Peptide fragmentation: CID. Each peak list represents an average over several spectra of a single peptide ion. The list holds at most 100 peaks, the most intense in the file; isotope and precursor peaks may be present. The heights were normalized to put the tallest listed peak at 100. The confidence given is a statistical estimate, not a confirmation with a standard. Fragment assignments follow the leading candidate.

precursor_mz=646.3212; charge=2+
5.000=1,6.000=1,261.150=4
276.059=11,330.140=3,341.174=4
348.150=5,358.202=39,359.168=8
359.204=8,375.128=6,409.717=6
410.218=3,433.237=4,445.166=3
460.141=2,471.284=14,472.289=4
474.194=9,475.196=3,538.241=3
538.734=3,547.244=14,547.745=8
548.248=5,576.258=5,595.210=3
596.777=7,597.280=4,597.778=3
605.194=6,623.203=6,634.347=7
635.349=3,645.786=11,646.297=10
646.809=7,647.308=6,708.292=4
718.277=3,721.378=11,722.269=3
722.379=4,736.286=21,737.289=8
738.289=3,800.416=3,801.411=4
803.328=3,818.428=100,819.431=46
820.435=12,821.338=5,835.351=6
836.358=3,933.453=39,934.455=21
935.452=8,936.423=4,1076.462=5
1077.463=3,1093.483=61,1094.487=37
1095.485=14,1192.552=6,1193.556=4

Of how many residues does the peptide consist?
A total of 11 residues.

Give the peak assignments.
818.428 is y7, 1093.483 is y9, 819.431 is y7 iso1, 933.453 is y8, 358.202 is y3, 1094.487 is y9 iso1, 934.455 is y8 iso1, 1095.485 is y9 iso2, 547.244 is y9²⁺, 471.284 is y4, 820.435 is y7 iso2, 276.059 is internal-C[Carbamidomethyl]D, 721.378 is y6, 474.194 is b4, 547.745 is y9²⁺ iso1, 359.204 is y3 iso1, 359.168 is b3, 935.452 is y8 iso2, 634.347 is y5, 596.777 is y10²⁺, 375.128 is internal-VC[Carbamidomethyl]D, 409.717 is y7²⁺, 1192.552 is y10, 548.248 is y9²⁺ iso2, 821.338 is b7, 1076.462 is y9-NH3, 348.150 is internal-PSY, 597.280 is y10²⁺ iso1, 722.379 is y6 iso1, 341.174 is y3-NH3, 1193.556 is y10 iso1, 472.289 is y4 iso1, 801.411 is y7-NH3, 261.150 is y2, 800.416 is y7-H2O, 410.218 is y7²⁺ iso1, 803.328 is b7-H2O, 1077.463 is y9-NH3 iso1, 538.241 is y9-H2O²⁺, 475.196 is b4 iso1, 635.349 is y5 iso1, 538.734 is y9-NH3²⁺, 597.778 is y10²⁺ iso2, 330.140 is internal-PSY-H2O, 460.141 is internal-C[Carbamidomethyl]DPS

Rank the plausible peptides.
VVC[Carbamidomethyl]DPSYLPNK
Confidence: very high

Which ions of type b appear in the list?
b3, b4 and b7.

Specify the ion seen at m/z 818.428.
At m/z 818.428: y7, corresponding to the last 7 residues (PSYLPNK), charge 1+.

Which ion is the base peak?
m/z: 818.428 | Ion: y7 | Description: the last 7 residues (PSYLPNK), charge 1+

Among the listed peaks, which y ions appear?
y2, y3, y4, y5, y6, y7, y8, y9 and y10.